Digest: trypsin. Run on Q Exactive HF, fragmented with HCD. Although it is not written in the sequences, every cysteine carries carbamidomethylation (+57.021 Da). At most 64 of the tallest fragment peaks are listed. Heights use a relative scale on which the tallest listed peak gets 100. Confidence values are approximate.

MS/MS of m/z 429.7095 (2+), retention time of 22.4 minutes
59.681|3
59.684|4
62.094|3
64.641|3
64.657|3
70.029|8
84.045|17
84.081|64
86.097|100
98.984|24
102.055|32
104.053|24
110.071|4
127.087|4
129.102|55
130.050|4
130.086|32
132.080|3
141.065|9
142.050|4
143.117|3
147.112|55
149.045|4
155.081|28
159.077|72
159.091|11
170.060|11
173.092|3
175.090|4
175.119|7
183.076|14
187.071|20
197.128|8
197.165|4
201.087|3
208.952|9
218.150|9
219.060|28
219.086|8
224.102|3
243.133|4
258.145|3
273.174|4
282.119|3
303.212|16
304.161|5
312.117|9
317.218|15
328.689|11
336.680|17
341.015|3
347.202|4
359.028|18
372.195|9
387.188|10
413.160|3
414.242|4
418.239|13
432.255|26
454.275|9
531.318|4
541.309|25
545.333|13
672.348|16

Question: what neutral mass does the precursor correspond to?
The neutral mass is 857.404 Da, from (m/z − 1.00728) × 2.

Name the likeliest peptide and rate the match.
- DAMSHGLK (confidence 99%)

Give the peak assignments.
K-NH3 immonium 84.081
L/I immonium 86.097
M immonium 104.053
H immonium 110.071
y1-H2O 129.102
y1-NH3 130.086
y1 147.112
a2 159.077
b2 187.071
int. SHG 282.119
y3 317.218
y6++ 336.680
y7++ 372.195
int. MSHG 413.160
y4 454.275
y5 541.309
y6 672.348